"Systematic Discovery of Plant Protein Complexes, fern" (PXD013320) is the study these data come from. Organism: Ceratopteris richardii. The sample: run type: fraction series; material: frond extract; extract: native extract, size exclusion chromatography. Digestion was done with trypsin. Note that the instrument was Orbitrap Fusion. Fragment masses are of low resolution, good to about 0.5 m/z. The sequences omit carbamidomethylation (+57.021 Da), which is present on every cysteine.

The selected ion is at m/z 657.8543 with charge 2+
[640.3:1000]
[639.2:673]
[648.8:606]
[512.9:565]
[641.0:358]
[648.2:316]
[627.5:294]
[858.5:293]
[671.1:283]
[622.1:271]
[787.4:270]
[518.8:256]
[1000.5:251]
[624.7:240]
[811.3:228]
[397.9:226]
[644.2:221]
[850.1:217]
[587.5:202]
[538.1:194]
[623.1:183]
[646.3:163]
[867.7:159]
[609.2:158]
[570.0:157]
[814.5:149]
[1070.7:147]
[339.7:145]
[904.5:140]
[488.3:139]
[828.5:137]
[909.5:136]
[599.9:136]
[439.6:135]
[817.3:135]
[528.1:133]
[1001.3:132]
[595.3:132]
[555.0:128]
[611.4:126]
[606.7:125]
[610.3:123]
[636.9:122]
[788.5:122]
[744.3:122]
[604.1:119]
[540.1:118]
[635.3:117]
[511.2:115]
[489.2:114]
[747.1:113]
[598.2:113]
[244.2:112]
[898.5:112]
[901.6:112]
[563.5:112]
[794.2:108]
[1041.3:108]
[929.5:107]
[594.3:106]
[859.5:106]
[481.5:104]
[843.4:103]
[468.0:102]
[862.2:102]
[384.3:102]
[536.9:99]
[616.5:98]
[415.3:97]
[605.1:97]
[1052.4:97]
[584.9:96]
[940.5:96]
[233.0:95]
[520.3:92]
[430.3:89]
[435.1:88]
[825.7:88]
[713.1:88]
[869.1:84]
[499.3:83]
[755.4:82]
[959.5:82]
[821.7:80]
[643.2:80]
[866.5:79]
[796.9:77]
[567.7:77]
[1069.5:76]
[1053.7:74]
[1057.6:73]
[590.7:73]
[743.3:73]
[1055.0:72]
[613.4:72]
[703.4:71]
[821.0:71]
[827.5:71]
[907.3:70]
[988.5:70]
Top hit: SNIAAAEAVIEAR
P(correct): 99%
Other candidates: -
Modified residues: none | Formula: C55H95N17O20 | Theoretical neutral mass: 1313.6939 Da | Mass error: +0.1 ppm | Intensity explained: 27% | Bonds covered: 8 of 12 | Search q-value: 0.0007 | Organism: Ceratopteris richardii
Assigned peaks:
488.3 → y4
587.5 → y5
639.2 → b7-18
640.3 → b7-17
648.8 → precursor-18^2
787.4 → y7
788.5 → y7+i
827.5 → b9
858.5 → y8
859.5 → y8+i
929.5 → y9
940.5 → b10
1000.5 → y10
1001.3 → y10+i
1069.5 → b11